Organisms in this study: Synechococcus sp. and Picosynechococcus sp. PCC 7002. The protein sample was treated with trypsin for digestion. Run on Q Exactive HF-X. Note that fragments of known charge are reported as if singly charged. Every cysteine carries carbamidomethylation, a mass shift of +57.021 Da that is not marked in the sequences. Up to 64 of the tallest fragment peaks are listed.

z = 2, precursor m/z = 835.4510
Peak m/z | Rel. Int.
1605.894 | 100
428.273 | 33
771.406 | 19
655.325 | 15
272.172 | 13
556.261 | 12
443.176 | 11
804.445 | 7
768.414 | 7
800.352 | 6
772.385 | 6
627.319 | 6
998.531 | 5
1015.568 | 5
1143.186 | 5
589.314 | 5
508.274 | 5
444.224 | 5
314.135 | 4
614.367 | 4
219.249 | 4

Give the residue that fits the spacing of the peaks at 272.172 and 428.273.
The residue mass of arginine (R) is 156.101, which matches the gap of 156.101.

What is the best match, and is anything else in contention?
  SPEELVIIVM(+15.99)DRPR [very high]

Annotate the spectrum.
y2 = 272.172 | b3 = 314.135 | y3 = 428.273 | b4 = 443.176 | b5 = 556.261 | y10++ = 614.367 | b6 = 655.325 | b7 = 768.414 | y6-NH3 = 772.385 | y8 = 1015.568

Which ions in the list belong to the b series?
b3, b4, b5, b6 and b7.

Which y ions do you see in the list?
y2, y3, y8 and y10.

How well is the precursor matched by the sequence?
Referenced to the computed m/z of 835.4507, the error is +0.3 ppm.

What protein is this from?
D-fructose 1,6-bisphosphatase class 2/sedoheptulose 1,7-bisphosphatase (SYNPCC7002_A1301, B1XLK5, Picosynechococcus sp.), residues 165 to 178.